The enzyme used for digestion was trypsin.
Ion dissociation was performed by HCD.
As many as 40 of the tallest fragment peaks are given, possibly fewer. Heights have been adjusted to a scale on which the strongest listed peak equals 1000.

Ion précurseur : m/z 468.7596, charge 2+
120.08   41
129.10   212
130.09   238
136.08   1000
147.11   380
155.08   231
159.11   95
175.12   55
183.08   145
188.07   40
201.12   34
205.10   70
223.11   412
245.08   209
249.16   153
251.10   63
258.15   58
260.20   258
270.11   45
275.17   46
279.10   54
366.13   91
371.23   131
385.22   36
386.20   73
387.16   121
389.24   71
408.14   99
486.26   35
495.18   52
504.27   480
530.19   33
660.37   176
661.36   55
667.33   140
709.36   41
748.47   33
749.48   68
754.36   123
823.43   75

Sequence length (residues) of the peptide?
It contains 8 residues.

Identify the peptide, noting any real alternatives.
IYSGLQQK [0.98]

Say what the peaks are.
y1 at 147.11 | y2 at 275.17 | y6 at 660.37 | y7 at 823.43 | y1-H2O at 129.10 | y1-NH3 at 130.09 | y2-NH3 at 258.15 | y3-H2O at 385.22 | y3-NH3 at 386.20 | a2 at 249.16 | imm(Y) at 136.08

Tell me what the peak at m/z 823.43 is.
The signal at m/z 823.43 is annotated y7: the last 7 residues (YSGLQQK), charge 1+.

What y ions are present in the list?
y1, y2, y6 and y7.

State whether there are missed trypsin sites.
None present.

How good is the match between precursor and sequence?
A theoretical m/z of 468.7611 puts the error at -3.2 ppm.